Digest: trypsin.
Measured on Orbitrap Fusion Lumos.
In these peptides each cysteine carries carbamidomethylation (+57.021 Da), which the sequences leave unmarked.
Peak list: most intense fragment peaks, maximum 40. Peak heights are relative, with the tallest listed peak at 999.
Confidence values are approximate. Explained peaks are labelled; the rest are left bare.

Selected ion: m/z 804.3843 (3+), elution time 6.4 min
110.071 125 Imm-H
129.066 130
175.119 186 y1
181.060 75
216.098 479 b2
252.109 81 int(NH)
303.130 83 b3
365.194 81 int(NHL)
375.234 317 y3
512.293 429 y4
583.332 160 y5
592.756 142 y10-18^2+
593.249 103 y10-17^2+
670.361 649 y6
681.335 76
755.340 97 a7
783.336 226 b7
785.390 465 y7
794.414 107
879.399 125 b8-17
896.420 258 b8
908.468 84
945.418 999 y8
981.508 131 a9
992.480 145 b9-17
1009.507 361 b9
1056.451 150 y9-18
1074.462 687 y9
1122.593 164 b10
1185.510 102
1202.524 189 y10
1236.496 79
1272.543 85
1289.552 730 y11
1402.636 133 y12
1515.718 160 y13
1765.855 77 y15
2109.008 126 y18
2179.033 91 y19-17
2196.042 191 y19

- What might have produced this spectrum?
  TNSTQNHLLLSQECDSAHSLR, 99%